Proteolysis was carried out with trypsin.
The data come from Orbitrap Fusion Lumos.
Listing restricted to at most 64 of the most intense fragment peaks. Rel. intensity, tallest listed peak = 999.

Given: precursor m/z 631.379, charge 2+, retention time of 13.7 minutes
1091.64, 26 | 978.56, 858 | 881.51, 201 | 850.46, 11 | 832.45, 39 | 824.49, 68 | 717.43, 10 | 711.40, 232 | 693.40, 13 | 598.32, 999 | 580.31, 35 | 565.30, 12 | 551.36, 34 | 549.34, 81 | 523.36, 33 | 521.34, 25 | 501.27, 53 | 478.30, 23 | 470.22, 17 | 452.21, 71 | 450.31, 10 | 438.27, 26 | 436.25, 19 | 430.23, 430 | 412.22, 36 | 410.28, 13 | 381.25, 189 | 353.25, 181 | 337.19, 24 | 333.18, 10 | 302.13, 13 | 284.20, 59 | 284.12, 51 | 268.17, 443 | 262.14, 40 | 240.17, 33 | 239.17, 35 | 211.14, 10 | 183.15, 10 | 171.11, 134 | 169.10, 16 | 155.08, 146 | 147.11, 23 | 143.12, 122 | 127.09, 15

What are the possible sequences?
GLLPGLLPAPADK (99%)

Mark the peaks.
y1 = 147.11, y2 = 262.14, y3 = 333.18, y4 = 430.23, y5 = 501.27, y6 = 598.32, y7 = 711.40, y8 = 824.49, y9 = 881.51, y10 = 978.56, y11 = 1091.64, b2 = 171.11, b3 = 284.20, b4 = 381.25, b5 = 438.27, b6 = 551.36, y4-H2O = 412.22, y6-H2O = 580.31, y7-H2O = 693.40, a2 = 143.12, a4 = 353.25, a5 = 410.28, a6 = 523.36, internal PG-CO = 127.09, internal PG = 155.08, internal PA = 169.10, internal LP-CO = 183.15, internal LP = 211.14, internal LPG = 268.17, internal PAD = 284.12, internal PAPA = 337.19, internal PAPAD = 452.21, internal PGLLP = 478.30, internal PGLLPA = 549.34

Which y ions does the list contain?
y1, y2, y3, y4, y5, y6, y7, y8, y9, y10 and y11.

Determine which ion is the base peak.
Peak m/z 598.32 -> y6: the last 6 residues (PAPADK), charge 1+.

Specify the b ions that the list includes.
b2, b3, b4, b5 and b6.